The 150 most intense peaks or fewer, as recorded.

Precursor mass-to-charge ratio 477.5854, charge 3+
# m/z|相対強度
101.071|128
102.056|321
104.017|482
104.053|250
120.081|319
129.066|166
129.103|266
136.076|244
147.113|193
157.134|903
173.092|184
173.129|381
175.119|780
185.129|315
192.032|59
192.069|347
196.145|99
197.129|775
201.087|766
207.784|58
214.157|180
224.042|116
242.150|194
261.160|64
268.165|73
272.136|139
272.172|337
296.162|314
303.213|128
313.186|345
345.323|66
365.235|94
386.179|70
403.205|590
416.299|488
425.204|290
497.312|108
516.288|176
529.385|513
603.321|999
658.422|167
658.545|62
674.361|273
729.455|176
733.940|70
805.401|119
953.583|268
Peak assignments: 101.071 imm(Q), 102.056 imm(E), 104.053 imm(M), 157.134 a2, 173.092 internal AE-CO, 175.119 y1, 185.129 b2, 201.087 internal AE, 214.157 internal IQ-CO, 242.150 internal IQ, 272.136 y2-NH3, 296.162 b3-NH3, 313.186 b3, 386.179 y3-NH3, 403.205 y3, 497.312 b5, 516.288 y4, 603.321 y5, 674.361 y6, 805.401 y7
Best hit: AIQLAEMASINNR (99%)
Mods: none | Intensity explained: 53% | Bond coverage: 9 of 12 | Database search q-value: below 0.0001 | Observed mass: 1429.734 Da | Residues the ladder does not order: A1-I2, L4-A5

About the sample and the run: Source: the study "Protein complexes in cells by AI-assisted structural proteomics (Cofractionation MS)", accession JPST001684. Taxonomy: Bacillus subtilis subsp. subtilis str. 168. The sample: strain: 168. Cleavage enzyme: trypsin. Source instrument: Q Exactive.